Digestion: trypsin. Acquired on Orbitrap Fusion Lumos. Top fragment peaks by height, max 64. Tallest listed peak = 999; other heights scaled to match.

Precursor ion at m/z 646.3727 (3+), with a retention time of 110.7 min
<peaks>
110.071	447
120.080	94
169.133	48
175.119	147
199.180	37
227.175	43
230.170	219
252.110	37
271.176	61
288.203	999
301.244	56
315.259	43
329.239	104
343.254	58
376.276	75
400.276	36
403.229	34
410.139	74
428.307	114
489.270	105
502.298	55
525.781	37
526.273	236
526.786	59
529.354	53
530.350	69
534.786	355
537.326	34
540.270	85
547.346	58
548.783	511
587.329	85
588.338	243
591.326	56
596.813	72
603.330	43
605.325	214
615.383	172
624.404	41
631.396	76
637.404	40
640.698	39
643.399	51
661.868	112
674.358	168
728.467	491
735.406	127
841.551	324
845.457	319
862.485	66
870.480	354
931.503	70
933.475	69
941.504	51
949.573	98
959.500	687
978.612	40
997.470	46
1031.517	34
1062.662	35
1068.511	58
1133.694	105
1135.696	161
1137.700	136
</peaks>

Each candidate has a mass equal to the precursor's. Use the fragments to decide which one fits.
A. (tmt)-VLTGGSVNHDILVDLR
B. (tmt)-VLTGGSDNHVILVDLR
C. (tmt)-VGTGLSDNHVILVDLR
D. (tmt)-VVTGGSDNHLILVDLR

Final answer: D, (tmt)-VVTGGSDNHLILVDLR. The number of matched b and y ions is 9 for A, 9 for B, 9 for C and 17 for D.

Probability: 0.99
Assigned peaks: H immonium at 110.071, y1 at 175.119, int(LI-CO) at 199.180, int(LI) at 227.175, whole tag at 230.170, int(NH) at 252.110, y2-NH3 at 271.176, y2 at 288.203, a1 at 301.244, b1 at 329.239, y3 at 403.229, b2 at 428.307, y4 at 502.298, b3 at 529.354, b9-NH3²⁺ at 540.270, b9²⁺ at 548.783, b10-NH3²⁺ at 596.813, b10²⁺ at 605.325, y5 at 615.383, parent-NH3³⁺ at 640.698, b5 at 643.399, b11²⁺ at 661.868, y6 at 728.467, y7 at 841.551, b7 at 845.457, a8 at 931.503, b8 at 959.500, y8 at 978.612
Likely co-fragmented peptide: (tmt)-MGAVFM(ox)DAPVSGGVGAAR (3+, m/z 646.66): b3 at 489.270, y7 at 587.329, b4 at 588.338, y8 at 674.358, b5 at 735.406, y10 at 870.480, b7 at 997.470, b8 at 1068.511